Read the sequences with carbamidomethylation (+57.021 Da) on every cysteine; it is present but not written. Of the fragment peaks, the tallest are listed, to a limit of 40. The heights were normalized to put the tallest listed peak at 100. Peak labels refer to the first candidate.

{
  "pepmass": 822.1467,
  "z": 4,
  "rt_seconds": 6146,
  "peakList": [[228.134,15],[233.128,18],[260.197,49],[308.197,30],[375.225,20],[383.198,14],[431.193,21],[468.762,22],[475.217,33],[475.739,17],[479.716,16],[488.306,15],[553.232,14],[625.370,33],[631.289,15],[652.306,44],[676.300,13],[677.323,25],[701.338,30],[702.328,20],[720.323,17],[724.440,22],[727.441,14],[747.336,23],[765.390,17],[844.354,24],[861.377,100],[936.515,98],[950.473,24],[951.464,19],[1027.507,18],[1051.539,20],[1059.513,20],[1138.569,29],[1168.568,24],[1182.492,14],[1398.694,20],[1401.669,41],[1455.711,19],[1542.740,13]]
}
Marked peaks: b8+ 861.377, y8+ 936.515, y2+ 260.197, internal PVYD 475.217, y5+ 625.370, internal PPI 308.197, y10+ 1138.569, internal PDVHID 677.323, b11+ 1168.568, b8-NH3+ 844.354, b7+ 747.336, y8++ 468.762, y6+ 724.440, b8++ 431.193, y12+ 1398.694, y3+ 375.225, y19++ 1059.513, y9+ 1051.539, y13+ 1455.711, b9++ 479.716, y4+ 488.306, y14+ 1542.740, b6+ 676.300
First choice: TEKGEMANPPIPVYDTSGPYSDPDVHIDLK - confident
Formula: C145H221N35O50S | Calculated monoisotopic mass: 3284.5547 Da | Precursor error: +0.9 ppm | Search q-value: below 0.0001 | From protein: Phosphomethylpyrimidine synthase (thiC, Q1LS28) | Observed mass: 3284.558 Da | Order taken from the database: T1-M6, P10-I11, P12-T16, P19-Y20, P23-D24, L29-K30

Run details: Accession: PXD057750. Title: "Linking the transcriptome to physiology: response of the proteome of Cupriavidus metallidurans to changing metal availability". Organism of origin: Cupriavidus metallidurans CH34. The sample: medium: Tris-buffered mineral salt medium with sodium gluconate. Digestion: trypsin. The instrument was Orbitrap Exploris 480, and the fragmentation method was HCD.